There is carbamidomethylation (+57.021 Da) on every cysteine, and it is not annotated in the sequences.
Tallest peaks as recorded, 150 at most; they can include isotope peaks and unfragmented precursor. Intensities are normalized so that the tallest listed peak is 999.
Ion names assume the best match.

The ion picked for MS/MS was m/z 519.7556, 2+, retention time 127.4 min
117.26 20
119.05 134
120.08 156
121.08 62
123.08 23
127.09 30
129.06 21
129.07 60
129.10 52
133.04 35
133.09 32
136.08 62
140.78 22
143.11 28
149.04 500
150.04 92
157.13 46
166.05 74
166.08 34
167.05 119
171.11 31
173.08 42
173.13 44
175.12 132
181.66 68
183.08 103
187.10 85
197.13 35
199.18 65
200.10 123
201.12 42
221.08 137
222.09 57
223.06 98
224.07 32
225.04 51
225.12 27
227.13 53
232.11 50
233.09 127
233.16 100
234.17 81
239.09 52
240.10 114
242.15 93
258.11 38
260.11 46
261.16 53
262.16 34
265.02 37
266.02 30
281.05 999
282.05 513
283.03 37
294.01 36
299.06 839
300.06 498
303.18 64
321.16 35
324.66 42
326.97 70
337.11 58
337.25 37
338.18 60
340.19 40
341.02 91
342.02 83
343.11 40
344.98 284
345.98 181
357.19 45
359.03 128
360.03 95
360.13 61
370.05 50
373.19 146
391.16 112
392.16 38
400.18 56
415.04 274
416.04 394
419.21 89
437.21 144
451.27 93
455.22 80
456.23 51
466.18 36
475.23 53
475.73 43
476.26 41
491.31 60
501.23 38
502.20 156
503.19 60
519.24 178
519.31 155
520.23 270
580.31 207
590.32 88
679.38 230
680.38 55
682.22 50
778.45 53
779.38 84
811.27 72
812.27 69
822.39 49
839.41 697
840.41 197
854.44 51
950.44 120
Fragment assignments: 175.12 = y(1) +R, 338.18 = y(2) +Y, 451.27 = y(3) +L, 580.31 = y(4) +E, 679.38 = y(5) +V, 340.19 = y(5)²⁺, 839.41 = y(6) +C, 200.10 = b(2) +AQ, 360.13 = b(3) +C, 321.16 = y(2)-NH3, 822.39 = y(6)-NH3, 950.44 = y(7)-NH3, 475.23 = y(7)-H2O²⁺, 183.08 = b(2)-NH3, 343.11 = b(3)-NH3, 133.04 = imm(C(cam)), 136.08 = imm(Y), 475.73 = y(7)-H2O²⁺ iso1, 680.38 = y(5) iso1, 840.41 = y(6) iso1
Proposed sequence: AQCVELYR
Est. probability: 99%
Elemental formula: C44H71N13O14S | Theoretical neutral mass: 1037.4964 Da | Error: +0.2 ppm | Bonds covered: 6 of 7 | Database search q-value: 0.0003 | Organism: Mycobacterium tuberculosis | Precursor neutral mass: 1037.497 Da | Order taken from the database: A1-Q2

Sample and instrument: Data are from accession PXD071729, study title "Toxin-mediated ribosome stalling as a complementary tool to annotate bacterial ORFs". In terms of species, the sample is from Mycobacterium tuberculosis H37Rv. Cleaved with trypsin. Mass spectrometer: Orbitrap Eclipse.